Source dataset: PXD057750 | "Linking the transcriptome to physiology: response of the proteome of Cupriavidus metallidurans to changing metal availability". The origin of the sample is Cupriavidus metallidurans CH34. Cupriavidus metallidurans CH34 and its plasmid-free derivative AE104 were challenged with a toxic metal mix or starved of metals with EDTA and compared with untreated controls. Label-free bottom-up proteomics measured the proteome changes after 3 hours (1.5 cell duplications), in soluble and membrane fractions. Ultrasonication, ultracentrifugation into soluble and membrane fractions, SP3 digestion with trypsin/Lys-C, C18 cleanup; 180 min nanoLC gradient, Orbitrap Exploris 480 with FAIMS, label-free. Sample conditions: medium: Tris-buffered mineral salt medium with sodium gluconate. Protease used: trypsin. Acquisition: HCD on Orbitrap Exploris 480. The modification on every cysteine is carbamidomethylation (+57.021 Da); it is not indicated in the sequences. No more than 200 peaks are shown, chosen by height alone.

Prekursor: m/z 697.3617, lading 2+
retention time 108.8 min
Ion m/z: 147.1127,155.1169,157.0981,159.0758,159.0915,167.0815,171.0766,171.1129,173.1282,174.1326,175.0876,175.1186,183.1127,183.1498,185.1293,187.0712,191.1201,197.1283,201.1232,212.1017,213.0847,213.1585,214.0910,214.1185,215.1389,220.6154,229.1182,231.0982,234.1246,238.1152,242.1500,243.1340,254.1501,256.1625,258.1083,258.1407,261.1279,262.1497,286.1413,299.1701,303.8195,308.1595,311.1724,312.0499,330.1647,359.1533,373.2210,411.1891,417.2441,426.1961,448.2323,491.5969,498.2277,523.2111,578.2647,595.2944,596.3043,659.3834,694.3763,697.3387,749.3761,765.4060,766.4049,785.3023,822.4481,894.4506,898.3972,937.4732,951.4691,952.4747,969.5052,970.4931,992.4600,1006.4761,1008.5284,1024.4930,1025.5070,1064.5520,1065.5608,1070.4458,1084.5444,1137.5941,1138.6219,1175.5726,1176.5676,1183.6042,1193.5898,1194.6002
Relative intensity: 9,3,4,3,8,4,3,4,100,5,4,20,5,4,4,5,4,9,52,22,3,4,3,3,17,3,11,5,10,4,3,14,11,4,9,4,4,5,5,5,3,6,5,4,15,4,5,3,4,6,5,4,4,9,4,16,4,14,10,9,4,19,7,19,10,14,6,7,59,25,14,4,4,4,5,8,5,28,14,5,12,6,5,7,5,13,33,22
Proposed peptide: TVELGEAVFWSR, 99%
Precursor mass error: +3.6 ppm
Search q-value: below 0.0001
Protein match: Phosphoribosyl-AMP cyclohydrolase (hisI, Q1LIB3)
Residues: 43-54
Species: Cupriavidus metallidurans
Observed mass: 1392.709 Da
Peak labels:
ion	m/z
int GE-CO	159.0758
Imm-W	159.0915
int LG	171.1129
a2	173.1282
a2 M+1	174.1326
y1	175.1186
b2-H2O	183.1127
int GE	187.0712
b2	201.1232
int EL-CO	215.1389
int VE	229.1182
int EL	243.1340
int GEA	258.1083
y2	262.1497
b3	330.1647
y3	448.2323
y4-NH3	578.2647
y4	595.2944
y5	694.3763
y6	765.4060
y6 M+1	766.4049
y7	894.4506
y8	951.4691
y8 M+1	952.4747
y9	1064.5520
y9 M+1	1065.5608
y10-H2O	1175.5726
y10-H2O M+1	1176.5676
y10	1193.5898
y10 M+1	1194.6002